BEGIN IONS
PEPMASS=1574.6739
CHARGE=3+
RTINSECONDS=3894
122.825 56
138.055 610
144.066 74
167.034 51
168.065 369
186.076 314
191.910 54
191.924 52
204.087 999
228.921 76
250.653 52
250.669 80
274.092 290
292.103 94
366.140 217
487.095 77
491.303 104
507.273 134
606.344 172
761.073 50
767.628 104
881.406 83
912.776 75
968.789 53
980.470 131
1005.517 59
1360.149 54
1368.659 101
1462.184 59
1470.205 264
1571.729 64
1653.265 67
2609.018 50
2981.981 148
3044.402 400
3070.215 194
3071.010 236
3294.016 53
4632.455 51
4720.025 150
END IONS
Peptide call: [+304.2071]-SDVPNTSPNSTSQHVAEFETER carrying about 1986 Da of N-glycan of unsettled composition 0.90
Precursor neutral mass: 4721.000 Da
Peak assignments: {"138.06": "ox HexNAc fragment", "144.07": "ox HexNAc fragment", "168.07": "ox HexNAc-2H2O", "186.08": "ox HexNAc-H2O", "204.09": "ox HexNAc", "274.09": "ox NeuAc-H2O", "292.10": "ox NeuAc", "366.14": "ox HexHexNAc", "507.27": "b2", "606.34": "b3", "881.41": "y7", "912.78": "Y0^3+", "980.47": "y8", "1005.52": "b7", "1368.66": "Y0^2+", "1470.21": "Y1^2+", "1571.73": "Y2^2+"}

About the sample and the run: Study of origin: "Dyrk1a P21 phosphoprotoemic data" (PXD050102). Sampled organism(s): Mus musculus. Sample conditions: material: whole brain; time: postnatal day 21; extract: phosphopeptide immunoaffinity enrichment. Digestion: trypsin. Tandem mass spectra were obtained on Orbitrap Fusion by means of HCD fragmentation.